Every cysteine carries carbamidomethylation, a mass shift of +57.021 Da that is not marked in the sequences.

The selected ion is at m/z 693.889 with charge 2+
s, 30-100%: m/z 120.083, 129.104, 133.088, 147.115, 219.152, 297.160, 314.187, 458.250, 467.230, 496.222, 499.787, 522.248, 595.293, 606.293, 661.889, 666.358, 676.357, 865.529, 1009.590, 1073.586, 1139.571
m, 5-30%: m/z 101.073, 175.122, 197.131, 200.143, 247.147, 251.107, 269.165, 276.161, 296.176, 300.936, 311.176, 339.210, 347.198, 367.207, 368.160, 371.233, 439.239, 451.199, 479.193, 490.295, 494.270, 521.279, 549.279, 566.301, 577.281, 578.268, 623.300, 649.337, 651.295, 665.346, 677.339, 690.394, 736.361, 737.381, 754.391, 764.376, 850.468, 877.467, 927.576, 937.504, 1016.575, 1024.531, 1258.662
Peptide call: KANPVILEPM(ox)MK (weak, 55%); or KANPVILEPMM(ox)K (weak, 40%)
Fragment ions (top candidate): y1-H2O at 129.10; y1 at 147.12; b2 at 200.14; b3-H2O at 296.18; b3-NH3 at 297.16; int. NPV at 311.18; b3 at 314.19; y7++ at 439.24; y4-CH4SO at 458.25; y4 at 522.25; y5 at 651.30; prec-CH4SO++ at 661.89; y6 at 764.38; b8 at 865.53; y7 at 877.47; y9-CH4SO at 1009.59; y9 at 1073.59; y11 at 1258.66

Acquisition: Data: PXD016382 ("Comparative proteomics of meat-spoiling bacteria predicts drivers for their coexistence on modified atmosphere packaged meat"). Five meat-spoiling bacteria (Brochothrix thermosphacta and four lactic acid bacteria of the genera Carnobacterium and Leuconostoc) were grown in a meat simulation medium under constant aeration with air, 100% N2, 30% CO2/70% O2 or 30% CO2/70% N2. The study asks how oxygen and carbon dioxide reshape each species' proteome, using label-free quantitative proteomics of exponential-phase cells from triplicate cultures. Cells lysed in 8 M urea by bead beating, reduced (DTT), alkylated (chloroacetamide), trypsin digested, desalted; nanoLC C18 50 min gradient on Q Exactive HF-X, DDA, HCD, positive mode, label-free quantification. Recorded for this sample: material: bacterial cells; medium: meat simulation medium; time: exponential growth phase. Proteins were digested with trypsin. Which instrument and fragmentation? Q Exactive HF-X and HCD.